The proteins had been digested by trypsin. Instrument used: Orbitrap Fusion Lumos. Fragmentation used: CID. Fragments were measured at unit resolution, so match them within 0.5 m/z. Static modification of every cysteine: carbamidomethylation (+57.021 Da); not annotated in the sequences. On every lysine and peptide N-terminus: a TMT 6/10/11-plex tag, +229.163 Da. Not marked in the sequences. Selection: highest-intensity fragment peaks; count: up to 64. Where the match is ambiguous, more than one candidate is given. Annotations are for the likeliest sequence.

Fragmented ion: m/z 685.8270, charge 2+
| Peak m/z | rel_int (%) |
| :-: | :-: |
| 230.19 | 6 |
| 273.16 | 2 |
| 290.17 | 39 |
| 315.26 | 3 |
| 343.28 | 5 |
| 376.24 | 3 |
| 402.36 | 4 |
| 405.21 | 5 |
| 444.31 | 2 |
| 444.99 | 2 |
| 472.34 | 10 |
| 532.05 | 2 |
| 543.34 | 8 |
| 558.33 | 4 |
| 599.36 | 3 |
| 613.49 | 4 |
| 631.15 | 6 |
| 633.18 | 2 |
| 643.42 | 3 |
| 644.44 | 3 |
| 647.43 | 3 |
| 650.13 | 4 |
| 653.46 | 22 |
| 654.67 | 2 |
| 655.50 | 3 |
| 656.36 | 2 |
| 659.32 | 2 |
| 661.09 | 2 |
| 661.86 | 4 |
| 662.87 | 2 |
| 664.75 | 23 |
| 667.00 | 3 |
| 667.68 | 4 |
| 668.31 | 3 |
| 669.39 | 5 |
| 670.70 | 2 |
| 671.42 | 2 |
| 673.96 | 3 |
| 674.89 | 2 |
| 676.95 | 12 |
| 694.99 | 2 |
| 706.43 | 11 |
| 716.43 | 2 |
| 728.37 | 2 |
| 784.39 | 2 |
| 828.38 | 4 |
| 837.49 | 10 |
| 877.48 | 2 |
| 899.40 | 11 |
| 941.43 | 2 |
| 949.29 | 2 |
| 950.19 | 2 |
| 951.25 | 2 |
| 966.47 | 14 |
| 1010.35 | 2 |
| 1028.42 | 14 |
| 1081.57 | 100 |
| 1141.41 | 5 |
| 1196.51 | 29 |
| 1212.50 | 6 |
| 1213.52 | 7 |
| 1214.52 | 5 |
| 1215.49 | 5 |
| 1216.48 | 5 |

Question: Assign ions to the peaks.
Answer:
y2 +DR: 290.17
y3 +D: 405.21
y6 +YME: 828.38
y7 +A: 899.40
y8 +E: 1028.42
b1 +I: 343.28
b2 +E: 472.34
b3 +A: 543.34
b4 +Y: 706.43
b5 +M: 837.49
b6 +E: 966.47
b7 +D: 1081.57
b8 +D: 1196.51
y2-NH3: 273.16
a1: 315.26
a2: 444.31
precursor-H2O++: 676.95

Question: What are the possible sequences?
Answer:
1) IEAYMEDDR, probability 0.99

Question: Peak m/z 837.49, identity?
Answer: It is b5 at m/z 837.49: the first 5 residues (IEAYM), charge 1+.

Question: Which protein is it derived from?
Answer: Inositol-tetrakisphosphate 1-kinase (ITPK1, Q13572), residues 116 to 124.

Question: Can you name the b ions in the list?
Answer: b1, b2, b3, b4, b5, b6, b7 and b8.

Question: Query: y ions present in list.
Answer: y2, y3, y6, y7 and y8.